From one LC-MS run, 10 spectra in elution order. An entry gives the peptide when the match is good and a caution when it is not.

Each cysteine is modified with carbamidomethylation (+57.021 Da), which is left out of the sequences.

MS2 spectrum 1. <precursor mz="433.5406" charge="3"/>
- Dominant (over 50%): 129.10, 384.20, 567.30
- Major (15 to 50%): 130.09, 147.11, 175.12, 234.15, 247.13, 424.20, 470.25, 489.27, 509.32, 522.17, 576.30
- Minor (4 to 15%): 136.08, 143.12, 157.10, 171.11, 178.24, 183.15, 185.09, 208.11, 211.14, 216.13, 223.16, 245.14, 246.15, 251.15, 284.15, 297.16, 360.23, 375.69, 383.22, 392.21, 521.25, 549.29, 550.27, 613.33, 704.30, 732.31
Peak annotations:
- 175.12: y1
- 246.15: y2
- 383.22: y3
- 470.25: y4
- 567.30: y5
- 284.15: y5 2+
- 522.17: b4
- 732.31: b6
- 549.29: y5-H2O
- 550.27: y5-NH3
- 424.20: b4-H3PO4
- 521.25: b5-H3PO4
Candidate: (pyro)-QSRS(ph)PLPSHAR (75%) or (pyro)-QS(ph)RSPLPSHAR (20%)
Protein: Isoform 4 of Myelin basic protein (Mbp, P04370-4) | Neutral mass: 1297.600 Da

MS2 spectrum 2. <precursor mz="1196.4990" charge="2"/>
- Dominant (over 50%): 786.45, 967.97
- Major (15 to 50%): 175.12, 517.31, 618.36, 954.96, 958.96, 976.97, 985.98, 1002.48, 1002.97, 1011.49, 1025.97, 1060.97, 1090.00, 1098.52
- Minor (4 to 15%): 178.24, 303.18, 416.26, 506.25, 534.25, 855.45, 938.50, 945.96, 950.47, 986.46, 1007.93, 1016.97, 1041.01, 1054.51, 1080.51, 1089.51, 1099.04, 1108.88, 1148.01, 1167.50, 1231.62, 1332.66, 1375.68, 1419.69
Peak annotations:
- 175.12: y1
- 303.18: y2
- 416.26: y3
- 517.31: y4
- 618.36: y5
- 786.45: y7
- 1054.51: y9
- 1025.97: y21 2+
- 1231.62: y12-H3PO4
- 1332.66: y13-H3PO4
- 1419.69: y14-H3PO4
- 976.97: y21-H3PO4 2+
- 1016.97: y21-H2O 2+
Candidate: SSS(ph)PGAGGGHSTSTSTS(ph)PATTLQR (60%) or S(ph)SSPGAGGGHSTSTSTS(ph)PATTLQR (5%) or SSS(ph)PGAGGGHSTSTS(ph)TSPATTLQR (5%)
Neutral mass: 2390.983 Da

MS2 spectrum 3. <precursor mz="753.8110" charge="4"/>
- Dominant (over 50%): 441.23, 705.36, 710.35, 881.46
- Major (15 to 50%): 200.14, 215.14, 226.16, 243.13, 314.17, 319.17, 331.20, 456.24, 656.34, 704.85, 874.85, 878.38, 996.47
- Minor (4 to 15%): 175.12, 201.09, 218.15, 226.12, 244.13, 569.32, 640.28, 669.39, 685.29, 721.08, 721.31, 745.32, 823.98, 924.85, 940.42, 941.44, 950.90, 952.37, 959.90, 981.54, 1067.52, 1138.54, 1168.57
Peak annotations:
- 175.12: y1
- 319.17: y3
- 456.24: y4
- 569.32: y5
- 656.34: y6
- 881.46: y8
- 441.23: y8 2+
- 1067.52: y10
- 1168.57: y11
- 685.29: b6-H2O
Candidate: EMQDKAES(ph)ESDGQAEETADPQSLHSGR (45%) or EMQDKAESES(ph)DGQAEETADPQSLHSGR (40%)
Protein: Eukaryotic translation initiation factor 4 gamma 3 (Eif4g3, Q80XI3) | Neutral mass: 3011.215 Da

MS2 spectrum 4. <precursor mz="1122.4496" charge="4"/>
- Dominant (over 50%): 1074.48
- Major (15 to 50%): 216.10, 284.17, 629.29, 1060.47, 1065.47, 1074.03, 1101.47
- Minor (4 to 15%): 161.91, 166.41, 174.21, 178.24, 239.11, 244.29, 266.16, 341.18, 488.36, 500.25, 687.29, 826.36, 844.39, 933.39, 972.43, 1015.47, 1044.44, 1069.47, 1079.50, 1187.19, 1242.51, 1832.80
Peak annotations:
- 284.17: y2
- 500.25: y4
- 629.29: y5
- 844.39: y7
- 972.43: y8
- 1101.47: y9
- 216.10: b2
- 266.16: y2-H2O
- 826.36: y7-H2O
- 933.39: b9-NH3
- 1069.47: b10-H2O
- 1044.44: b19-NH3 2+
Candidate: QSGLYDGQTHQTVTNCAQDRES(ph)PDGS(ph)YTEEQSQESEHK (10%) or QSGLYDGQTHQTVT(ph)NCAQDRES(ph)PDGSYTEEQSQESEHK (5%) or QSGLYDGQTHQT(ph)VTNCAQDRES(ph)PDGSYTEEQSQESEHK (5%) or QSGLYDGQTHQTVTNCAQDRES(ph)PDGSYT(ph)EEQSQESEHK (5%)
Neutral mass: 4485.769 Da

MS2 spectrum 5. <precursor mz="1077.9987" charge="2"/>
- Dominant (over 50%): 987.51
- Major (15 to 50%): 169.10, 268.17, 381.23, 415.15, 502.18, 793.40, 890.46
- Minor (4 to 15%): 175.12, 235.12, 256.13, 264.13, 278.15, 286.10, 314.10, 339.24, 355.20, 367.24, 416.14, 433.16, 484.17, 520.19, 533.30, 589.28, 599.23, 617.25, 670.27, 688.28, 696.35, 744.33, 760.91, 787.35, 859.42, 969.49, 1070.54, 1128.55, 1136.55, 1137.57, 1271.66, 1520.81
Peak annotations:
- 381.23: y3
- 696.35: y6
- 793.40: y7
- 890.46: y8
- 987.51: y9
- 433.16: b4
- 520.19: b5
- 617.25: b6
- 688.28: b7
- 787.35: b8
- 969.49: y9-H2O
- 1070.54: y10-H3PO4
- 314.10: b3-H2O
- 415.15: b4-H2O
- 502.18: b5-H2O
- 599.23: b6-H2O
- 670.27: b7-H2O
- 169.10: int PA
- 235.12: int PH
- 256.13: int SPA
- 268.17: int PAV
- 355.20: int SPAV
- 367.24: int PAVV
Candidate: (ac)-SSDTSPAVVTT(ph)PPPPSMPHK (95%) or (ac)-SSDTSPAVVT(ph)TPPPPSMPHK (5%)
Protein: Gamma-adducin (Add3, Q9QYB5) | Neutral mass: 2153.983 Da | Order taken from the database: S1-T4, V9-T11, P15-M17, P18-K20

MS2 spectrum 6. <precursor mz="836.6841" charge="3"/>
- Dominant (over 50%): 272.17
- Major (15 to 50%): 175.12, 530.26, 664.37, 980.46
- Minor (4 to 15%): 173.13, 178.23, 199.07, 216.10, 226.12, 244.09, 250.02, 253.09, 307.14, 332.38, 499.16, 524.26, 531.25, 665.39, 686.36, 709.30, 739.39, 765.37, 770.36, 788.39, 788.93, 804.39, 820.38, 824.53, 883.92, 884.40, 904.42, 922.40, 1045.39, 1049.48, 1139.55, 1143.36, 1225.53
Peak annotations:
- 175.12: y1
- 272.17: y2
- 524.26: y4
- 980.46: y8
- 216.10: b2
- 1049.48: y9-H3PO4
- 199.07: b2-NH3
- 1045.39: b10-H2O
- 253.09: int DH
- 499.16: int MDHD
- 709.30: int PIMDHD
Candidate: SQNSHGSSDYINAS(ph)PIMDHDPR (55%) or SQNS(ph)HGSSDYINASPIMDHDPR (10%) or SQNSHGSS(ph)DYINASPIMDHDPR (10%) or SQNSHGS(ph)SDYINASPIMDHDPR (10%)
Protein: Receptor-type tyrosine-protein phosphatase N2 (Ptprn2, P80560) | Neutral mass: 2507.030 Da

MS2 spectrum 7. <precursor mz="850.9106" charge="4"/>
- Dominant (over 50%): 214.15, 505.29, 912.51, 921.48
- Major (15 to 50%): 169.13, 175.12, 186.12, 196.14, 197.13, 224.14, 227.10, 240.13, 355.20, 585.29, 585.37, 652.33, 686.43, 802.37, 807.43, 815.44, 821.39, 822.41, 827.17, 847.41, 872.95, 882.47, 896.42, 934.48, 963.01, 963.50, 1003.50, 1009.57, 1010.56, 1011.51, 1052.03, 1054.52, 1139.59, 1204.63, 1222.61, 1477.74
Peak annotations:
- 175.12: y1
- 585.37: y5
- 686.43: y6
- 912.51: y8
- 1009.57: y9
- 505.29: y9 2+
- 197.13: b2
- 186.12: y3-H2O 2+
- 169.13: a2
Candidate: VPS(ph)PKQDAIGKPPPSSTSAGNQS(ph)PPETPVLTR (25%) or VPSPKQDAIGKPPPSSTS(ph)AGNQS(ph)PPETPVLTR (5%)
Neutral mass: 3399.613 Da

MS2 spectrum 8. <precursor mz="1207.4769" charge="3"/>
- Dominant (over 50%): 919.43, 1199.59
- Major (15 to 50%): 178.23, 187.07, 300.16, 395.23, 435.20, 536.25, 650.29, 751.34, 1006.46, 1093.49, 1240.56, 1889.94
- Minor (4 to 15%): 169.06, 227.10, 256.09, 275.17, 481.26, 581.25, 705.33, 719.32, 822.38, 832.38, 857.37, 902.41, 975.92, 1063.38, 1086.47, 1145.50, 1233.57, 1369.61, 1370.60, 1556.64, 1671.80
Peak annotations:
- 275.17: y3
- 435.20: y4
- 536.25: y5
- 650.29: y6
- 751.34: y7
- 822.38: y8
- 919.43: y9
- 1006.46: y10
- 1093.49: y11
- 1240.56: y12
- 1369.61: y13
- 187.07: b2
- 300.16: b3
- 902.41: y9-NH3
- 169.06: b2-H2O
- 395.23: b4-H2O
Candidate: EGILADCEKETCS(ph)PVS(ph)EGEEFSSPATNTCGAK (55%) or EGILADCEKET(ph)CS(ph)PVSEGEEFSSPATNTCGAK (25%) or EGILADCEKET(ph)CSPVS(ph)EGEEFSSPATNTCGAK (5%)
Protein: Solute carrier family 7 member 14 (Slc7a14, Q8BXR1) | Neutral mass: 3619.409 Da

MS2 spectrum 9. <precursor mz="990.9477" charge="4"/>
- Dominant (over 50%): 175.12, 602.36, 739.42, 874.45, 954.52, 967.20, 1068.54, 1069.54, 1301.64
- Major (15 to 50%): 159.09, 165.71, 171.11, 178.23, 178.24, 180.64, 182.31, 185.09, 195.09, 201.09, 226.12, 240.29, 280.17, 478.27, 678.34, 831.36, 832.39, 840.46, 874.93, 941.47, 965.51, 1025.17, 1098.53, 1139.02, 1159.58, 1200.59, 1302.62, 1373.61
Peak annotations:
- 175.12: y1
- 602.36: y5
- 739.42: y6
- 840.46: y7
- 954.52: y8
- 1068.54: y9
- 171.11: b2
- 941.47: b17-H3PO4 2+
- 1069.54: y9 isotope
Candidate: GIYS(ph)CIHGVAIEERQSVMNS(ph)PTATMNNTHSNILR (35%) or GIYSCIHGVAIEERQS(ph)VMNS(ph)PTATMNNTHSNILR (5%) or GIYS(ph)CIHGVAIEERQSVMNSPT(ph)ATMNNTHSNILR (5%)
Neutral mass: 3959.762 Da

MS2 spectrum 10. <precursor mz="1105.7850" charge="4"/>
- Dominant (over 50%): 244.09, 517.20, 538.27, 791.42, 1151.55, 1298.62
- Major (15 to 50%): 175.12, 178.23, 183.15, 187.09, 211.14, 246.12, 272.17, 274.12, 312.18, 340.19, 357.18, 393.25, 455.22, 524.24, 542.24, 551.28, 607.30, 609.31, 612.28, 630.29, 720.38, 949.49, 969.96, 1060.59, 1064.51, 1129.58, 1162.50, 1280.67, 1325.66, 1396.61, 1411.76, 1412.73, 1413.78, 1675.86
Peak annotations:
- 175.12: y1
- 312.18: y2
- 538.27: y4
- 524.24: y9 2+
- 1162.50: y10
- 1396.61: y12
- 274.12: b2
- 517.20: b4
- 630.29: b5
- 607.30: y5-H3PO4
- 720.38: y6-H3PO4
- 791.42: y7-H3PO4
- 949.49: y9-H3PO4
- 1064.51: y10-H3PO4
- 1151.55: y11-H3PO4
- 1298.62: y12-H3PO4
- 969.96: y18-H3PO4 2+
- 612.28: b5-H2O
- 246.12: a2
- 183.15: int PL-CO
- 211.14: int PL
- 244.09: int QD
- 340.19: int PLE
- 357.18: int QDL
- 455.22: int PLED
Candidate: SWQDLIETPLTSSGLHYLQTLPLEDSVFSDSAAIS(ph)PEHR (90%)
Protein: Connector enhancer of kinase suppressor of ras 2 (Cnksr2, Q80YA9) | Neutral mass: 4419.111 Da | Order taken from the database: S1-W2, Q3-D4, I6-V27, F28-S29, S31-S35, P36-E37

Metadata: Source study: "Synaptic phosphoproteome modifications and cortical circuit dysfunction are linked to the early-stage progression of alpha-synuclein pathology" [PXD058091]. Organism: Mus musculus. Experimental condition: strain: C57; material: sensorimotor cortex homogenate; treatment: monomeric alpha-synuclein (control); time: 3 months post-injection; extract: phosphopeptide enrichment (PolyMAC). Digestion protease: trypsin. How were the spectra acquired? On Orbitrap Fusion Lumos, using HCD.